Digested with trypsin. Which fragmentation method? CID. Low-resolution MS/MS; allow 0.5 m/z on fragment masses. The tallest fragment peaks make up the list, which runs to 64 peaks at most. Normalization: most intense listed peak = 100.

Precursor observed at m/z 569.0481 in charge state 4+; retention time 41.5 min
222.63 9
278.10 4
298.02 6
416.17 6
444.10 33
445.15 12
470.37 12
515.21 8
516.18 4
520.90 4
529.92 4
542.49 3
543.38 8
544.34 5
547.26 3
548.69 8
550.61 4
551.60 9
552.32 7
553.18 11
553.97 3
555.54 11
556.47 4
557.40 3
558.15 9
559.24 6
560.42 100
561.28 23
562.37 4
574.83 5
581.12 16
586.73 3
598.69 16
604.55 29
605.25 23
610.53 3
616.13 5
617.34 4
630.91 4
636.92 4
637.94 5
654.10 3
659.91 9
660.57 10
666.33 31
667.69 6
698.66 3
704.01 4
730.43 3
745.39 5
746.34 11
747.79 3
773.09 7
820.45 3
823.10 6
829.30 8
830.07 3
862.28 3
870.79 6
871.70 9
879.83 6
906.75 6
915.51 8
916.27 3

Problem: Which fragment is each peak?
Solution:
y4	444.10
y4++	222.63
y5	515.21
y9++	470.37
y19+++	666.33
b2	278.10
b10++	548.69
b17++	915.51
y4 iso1	445.15

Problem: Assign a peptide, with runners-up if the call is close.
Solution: YNSPHPTLADHTPILTAPATR
Confidence: almost certain, 99%

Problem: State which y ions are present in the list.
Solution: y4, y5, y9 and y19.

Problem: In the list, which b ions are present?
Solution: b2, b10 and b17.

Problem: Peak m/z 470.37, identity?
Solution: The peak at m/z 470.37 belongs to y9++, i.e. the last 9 residues (PILTAPATR), charge 2+.

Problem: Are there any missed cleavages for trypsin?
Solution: None.